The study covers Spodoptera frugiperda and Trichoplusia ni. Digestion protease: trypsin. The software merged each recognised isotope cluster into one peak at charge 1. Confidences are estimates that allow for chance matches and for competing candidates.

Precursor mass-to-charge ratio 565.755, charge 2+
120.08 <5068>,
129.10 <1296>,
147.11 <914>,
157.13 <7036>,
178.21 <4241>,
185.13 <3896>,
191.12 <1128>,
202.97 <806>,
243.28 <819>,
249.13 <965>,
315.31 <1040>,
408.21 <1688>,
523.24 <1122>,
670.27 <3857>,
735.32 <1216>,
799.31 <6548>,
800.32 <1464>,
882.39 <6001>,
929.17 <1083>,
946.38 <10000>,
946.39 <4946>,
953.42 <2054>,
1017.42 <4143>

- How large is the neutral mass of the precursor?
  Applying (m/z − 1.00728) × 2 yields 1129.495 Da.

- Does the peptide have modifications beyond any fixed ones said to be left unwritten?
  Yes, specifically oxidation on M5.

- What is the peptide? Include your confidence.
  LAFEM[Oxidation]DSSSK
Estimated confidence: very high
Alternatives: n/a

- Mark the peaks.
  imm F: 120.08
y1-H2O: 129.10
y1: 147.11
a2: 157.13
b2: 185.13
y4: 408.21
y5: 523.24
y6: 670.27
y7-CH4SO: 735.32
y7: 799.31
y8-CH4SO: 882.39
y8: 946.39
y9-CH4SO: 953.42
y9: 1017.42

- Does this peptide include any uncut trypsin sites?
  No.